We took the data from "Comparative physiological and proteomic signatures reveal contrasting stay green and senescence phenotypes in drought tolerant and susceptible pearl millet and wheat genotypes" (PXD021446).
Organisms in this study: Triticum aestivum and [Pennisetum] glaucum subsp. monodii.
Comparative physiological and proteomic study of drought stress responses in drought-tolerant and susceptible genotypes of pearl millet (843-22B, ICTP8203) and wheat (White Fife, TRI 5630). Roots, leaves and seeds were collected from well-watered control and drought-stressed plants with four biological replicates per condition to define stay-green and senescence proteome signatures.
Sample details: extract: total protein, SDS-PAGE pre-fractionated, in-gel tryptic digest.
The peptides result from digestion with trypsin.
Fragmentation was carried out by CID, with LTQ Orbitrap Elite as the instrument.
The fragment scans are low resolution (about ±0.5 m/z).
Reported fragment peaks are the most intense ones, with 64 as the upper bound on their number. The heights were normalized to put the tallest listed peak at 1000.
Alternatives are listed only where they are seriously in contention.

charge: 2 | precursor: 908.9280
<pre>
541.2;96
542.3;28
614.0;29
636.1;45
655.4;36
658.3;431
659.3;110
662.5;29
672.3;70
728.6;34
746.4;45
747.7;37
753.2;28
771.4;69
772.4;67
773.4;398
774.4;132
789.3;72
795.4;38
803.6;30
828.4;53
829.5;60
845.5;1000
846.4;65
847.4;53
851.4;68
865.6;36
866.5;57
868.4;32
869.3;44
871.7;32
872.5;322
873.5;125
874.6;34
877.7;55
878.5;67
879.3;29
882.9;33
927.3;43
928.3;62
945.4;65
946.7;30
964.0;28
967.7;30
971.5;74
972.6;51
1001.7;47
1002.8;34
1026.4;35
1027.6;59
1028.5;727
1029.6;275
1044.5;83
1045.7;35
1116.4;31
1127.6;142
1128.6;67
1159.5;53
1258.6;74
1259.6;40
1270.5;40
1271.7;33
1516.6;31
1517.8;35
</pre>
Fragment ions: 658.3: y5, 773.4: y6, 872.5: y7, 971.5: y8, 1028.5: y9, 1127.6: y10, 1258.6: y11, 789.3: b6, 846.4: b7, 945.4: b8, 1044.5: b9, 1159.5: b10, 541.2: b4-H2O, 672.3: b5-H2O, 771.4: b6-H2O, 828.4: b7-H2O, 928.3: b8-NH3, 659.3: y5 iso1, 774.4: y6 iso1, 873.5: y7 iso1, 972.6: y8 iso1, 1029.6: y9 iso1, 1128.6: y10 iso1, 1259.6: y11 iso1
First choice: EK(+43.01)EEMVGVVDPWEAR
Confidence in the match: very likely, 90%
Also possible: -
Modifications: carbamylation on K2 | Error: -2.6 ppm | Intensity explained: 59% | Bond coverage: 7 of 14 | Neutral mass: 1815.841 Da